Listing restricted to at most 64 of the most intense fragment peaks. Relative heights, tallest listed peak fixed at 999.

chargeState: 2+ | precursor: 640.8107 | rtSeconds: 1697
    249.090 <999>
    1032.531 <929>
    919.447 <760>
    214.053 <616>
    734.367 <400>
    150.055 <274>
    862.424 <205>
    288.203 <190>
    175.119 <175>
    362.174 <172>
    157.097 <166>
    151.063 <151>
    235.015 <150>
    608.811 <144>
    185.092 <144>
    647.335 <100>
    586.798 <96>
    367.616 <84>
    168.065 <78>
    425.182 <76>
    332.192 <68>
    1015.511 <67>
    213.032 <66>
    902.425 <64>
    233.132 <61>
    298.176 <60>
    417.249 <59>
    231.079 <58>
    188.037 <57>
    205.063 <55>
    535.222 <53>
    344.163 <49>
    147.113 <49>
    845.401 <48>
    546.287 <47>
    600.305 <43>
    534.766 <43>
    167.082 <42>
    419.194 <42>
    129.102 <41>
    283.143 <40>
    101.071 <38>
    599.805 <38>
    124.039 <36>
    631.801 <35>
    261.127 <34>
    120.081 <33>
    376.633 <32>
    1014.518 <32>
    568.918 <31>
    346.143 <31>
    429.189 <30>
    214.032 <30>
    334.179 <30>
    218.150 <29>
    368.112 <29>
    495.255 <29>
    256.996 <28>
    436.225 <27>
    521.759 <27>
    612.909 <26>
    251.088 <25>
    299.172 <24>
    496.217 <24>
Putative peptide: TM[Oxidation]LGRC[Carbamidomethyl]HHPR
Est. probability: 45%
Alternatives: TM[Oxidation]LGC[Carbamidomethyl]RHHPR, probability 45%
Two adjacent residues could be the other way round.
Ions assigned (best match): 175.12 [y1] | 546.29 [y4] | 862.42 [y6] | 919.45 [y7] | 1032.53 [y8] | 249.09 [b2] | 362.17 [b3] | 419.19 [b4] | 845.40 [y6-NH3] | 902.43 [y7-NH3] | 1015.51 [y8-NH3] | 185.09 [b2-CH4SO] | 231.08 [b2-H2O] | 298.18 [b3-CH4SO] | 344.16 [b3-H2O] | 496.22 [b8-H2O++] | 334.18 [a3] | 608.81 [p-CH4SO++] | 631.80 [p-H2O++] | 233.13 [int. M[Oxidation]L-CO] | 261.13 [int. M[Oxidation]L]

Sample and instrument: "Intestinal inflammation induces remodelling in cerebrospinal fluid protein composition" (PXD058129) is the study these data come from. The sample was obtained from Mus musculus. CSF (20 µL) enriched with PreOmics ENRICH-iST kit, trypsin digestion, desalting; EASY-nLC 1000 C18 column, 100 min gradient, Q Exactive data-dependent acquisition, label-free. Recorded for this sample: material: cerebrospinal fluid; extract: ENRICH-iST bead enrichment. Protease: trypsin. The mass spectrometer used for acquisition was Q Exactive.